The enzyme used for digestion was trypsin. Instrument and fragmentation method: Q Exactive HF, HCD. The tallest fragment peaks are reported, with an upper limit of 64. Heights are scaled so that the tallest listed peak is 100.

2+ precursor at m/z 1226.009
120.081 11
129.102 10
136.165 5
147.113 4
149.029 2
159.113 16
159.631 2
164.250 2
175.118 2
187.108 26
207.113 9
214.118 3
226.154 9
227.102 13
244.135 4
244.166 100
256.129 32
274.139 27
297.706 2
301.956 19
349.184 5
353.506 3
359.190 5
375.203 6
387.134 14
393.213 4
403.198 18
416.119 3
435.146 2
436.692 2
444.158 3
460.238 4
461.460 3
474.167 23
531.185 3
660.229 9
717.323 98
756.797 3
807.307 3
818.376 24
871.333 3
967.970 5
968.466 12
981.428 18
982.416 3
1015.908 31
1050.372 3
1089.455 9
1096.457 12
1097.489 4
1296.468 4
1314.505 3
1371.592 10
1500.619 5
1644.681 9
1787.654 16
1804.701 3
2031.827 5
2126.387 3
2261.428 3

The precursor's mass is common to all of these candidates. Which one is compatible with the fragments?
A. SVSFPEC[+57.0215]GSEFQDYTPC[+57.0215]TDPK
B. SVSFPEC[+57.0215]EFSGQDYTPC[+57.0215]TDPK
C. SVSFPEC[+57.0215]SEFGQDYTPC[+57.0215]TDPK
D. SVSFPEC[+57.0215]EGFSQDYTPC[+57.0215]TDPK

It's A: SVSFPEC[+57.0215]GSEFQDYTPC[+57.0215]TDPK. Compare the matched b and y ions: 16 for A, 14 for B, 14 for C and 14 for D.

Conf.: confident, 99%
Explained peaks: y2 244.166; y6 717.323; b3-H2O 256.129; y17^2 1015.908; b3 274.139; b2 187.108; y7 818.376; PC[+57.0215]TD internal 474.167; b4-H2O 403.198; y8 981.428; a2 159.113; PEC[+57.0215] internal 387.134; PE internal 227.102; y9 1096.457; Imm-F 120.081; y11 1371.592; y1-H2O 129.102; y2-H2O 226.154; PEC[+57.0215]GSE internal 660.229; y14 1644.681; y18^2 1089.455; y12 1500.619; y3 359.190; y1 147.113; y4 460.238; PEC[+57.0215]GS internal 531.185; y15 1804.701